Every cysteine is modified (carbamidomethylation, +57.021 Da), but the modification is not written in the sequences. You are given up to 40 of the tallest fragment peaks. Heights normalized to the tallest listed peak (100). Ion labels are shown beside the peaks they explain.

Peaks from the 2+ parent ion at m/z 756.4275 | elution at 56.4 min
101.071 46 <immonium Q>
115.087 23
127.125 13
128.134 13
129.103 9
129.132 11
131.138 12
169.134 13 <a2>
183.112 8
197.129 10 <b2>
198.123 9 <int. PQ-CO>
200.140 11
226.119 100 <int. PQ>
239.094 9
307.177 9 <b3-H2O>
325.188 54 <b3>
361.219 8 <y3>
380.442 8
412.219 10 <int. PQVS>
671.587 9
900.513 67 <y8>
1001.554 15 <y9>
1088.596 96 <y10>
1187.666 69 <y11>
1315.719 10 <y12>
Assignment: VPQVSTPTLVEVSR (prob. 90%)
Chemical formula: C66H114N18O22
Mass error: +3.3 ppm
Intensity explained: 80%
Bond coverage: 6 of 13
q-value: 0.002
Measured neutral mass: 1510.840 Da

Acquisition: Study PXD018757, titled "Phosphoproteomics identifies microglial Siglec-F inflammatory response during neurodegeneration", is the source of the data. Species of origin: Mus musculus. Recorded for this sample: method: TMT labelled, phosphopeptide enrichment, LC-MS/MS. The sample was digested using trypsin. Precursors were fragmented using HCD.